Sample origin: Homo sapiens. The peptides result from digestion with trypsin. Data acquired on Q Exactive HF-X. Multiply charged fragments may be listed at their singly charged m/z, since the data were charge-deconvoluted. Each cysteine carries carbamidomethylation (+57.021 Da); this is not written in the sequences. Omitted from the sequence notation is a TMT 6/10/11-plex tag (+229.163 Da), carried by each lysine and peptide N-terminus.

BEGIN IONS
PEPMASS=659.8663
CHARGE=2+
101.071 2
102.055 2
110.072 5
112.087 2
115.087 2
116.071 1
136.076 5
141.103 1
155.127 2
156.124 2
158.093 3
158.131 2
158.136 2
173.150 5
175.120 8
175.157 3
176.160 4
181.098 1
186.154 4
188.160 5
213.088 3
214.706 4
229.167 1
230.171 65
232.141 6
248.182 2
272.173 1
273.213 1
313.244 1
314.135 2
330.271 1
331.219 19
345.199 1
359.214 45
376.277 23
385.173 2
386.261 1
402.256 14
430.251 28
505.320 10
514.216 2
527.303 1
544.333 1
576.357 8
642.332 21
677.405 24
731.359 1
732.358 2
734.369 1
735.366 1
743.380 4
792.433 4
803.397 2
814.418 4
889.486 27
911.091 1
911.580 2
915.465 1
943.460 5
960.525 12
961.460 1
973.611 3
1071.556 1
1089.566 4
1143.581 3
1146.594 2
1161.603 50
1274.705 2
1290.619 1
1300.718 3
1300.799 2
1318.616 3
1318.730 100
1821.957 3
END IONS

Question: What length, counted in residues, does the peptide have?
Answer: 8 residues long.

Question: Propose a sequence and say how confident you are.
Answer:
#1 EAPDTAEK, probability 99%

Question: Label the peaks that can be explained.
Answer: 102.06 (Imm-E), 213.09 (int(PD)), 230.17 (tag ion), 314.14 (int(PDT)), 331.22 (a1), 359.21 (b1), 376.28 (y1), 385.17 (int(APDT)), 402.26 (a2), 430.25 (b2), 505.32 (y2), 514.22 (int(PDTAE)), 527.30 (b3), 576.36 (y3), 642.33 (b4), 677.41 (y4), 743.38 (b5), 792.43 (y5), 814.42 (b6), 889.49 (y6), 915.47 (a7), 943.46 (b7), 960.53 (y7), 1318.73 (precursor)

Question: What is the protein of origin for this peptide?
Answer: Coiled-coil domain-containing protein 124 (CCDC124, Q96CT7), residues 112 to 119.

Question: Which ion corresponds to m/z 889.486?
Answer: The peak at m/z 889.486 belongs to y6, i.e. the last 6 residues (PDTAEK), charge 1+.

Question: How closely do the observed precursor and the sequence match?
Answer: -0.1 ppm, based on a calculated m/z of 659.8664.